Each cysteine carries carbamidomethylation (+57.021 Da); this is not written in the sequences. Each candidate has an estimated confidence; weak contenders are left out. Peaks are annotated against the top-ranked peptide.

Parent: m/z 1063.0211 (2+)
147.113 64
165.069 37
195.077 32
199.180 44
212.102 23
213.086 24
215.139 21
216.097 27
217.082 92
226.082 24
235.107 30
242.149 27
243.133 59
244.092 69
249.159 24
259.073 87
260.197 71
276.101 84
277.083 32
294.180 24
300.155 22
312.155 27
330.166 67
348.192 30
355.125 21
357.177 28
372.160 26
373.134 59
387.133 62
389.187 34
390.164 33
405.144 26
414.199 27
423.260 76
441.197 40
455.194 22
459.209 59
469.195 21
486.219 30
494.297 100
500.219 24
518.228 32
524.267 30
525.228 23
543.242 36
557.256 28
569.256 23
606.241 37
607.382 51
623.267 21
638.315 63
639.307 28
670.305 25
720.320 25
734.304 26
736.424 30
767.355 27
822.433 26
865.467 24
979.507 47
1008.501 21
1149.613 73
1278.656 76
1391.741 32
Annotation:
147.113,y1+ +K
260.197,y2+ +L
423.260,y3+ +Y
494.297,y4+ +A
607.382,y5+ +L
736.424,y6+ +E
865.467,y7+ +E
979.507,y8+ +N
1149.613,y10+ +GL
1278.656,y11+ +E
1391.741,y12+ +I
217.082,b2+ +TD
330.166,b3+ +L
459.209,b4+ +E
606.241,b5+ +M[Oxidation]
734.304,b6+ +Q
312.155,b3-H2O+
441.197,b4-H2O+
670.305,b6-CH4SO+
300.155,internal-IEG
348.192,internal-LAY
355.125,internal-NEE-H2O
357.177,internal-LNE
373.134,internal-NEE
387.133,internal-EM[Oxidation]Q-H2O
389.187,internal-M[Oxidation]QI
405.144,internal-EM[Oxidation]Q
414.199,internal-EGLN
486.219,internal-LNEE
518.228,internal-LEM[Oxidation]Q
Likeliest peptide: TDLEM[Oxidation]QIEGLNEELAYLK (99%)
Mods: oxidation on M5
Molecular formula: C92H149N21O34S
Calculated mass: 2124.0297 Da
Bonds covered: 15 of 17
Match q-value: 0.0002
Organism: Homo sapiens
Observed mass: 2124.028 Da

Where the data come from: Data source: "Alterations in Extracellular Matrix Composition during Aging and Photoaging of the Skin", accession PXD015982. Sampled organism(s): Homo sapiens. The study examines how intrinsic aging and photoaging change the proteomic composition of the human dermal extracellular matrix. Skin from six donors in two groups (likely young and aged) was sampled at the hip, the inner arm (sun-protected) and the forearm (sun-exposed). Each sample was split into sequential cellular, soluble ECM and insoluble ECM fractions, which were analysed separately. The proteins had been digested by trypsin. For these measurements the instrument was LTQ Orbitrap Velos.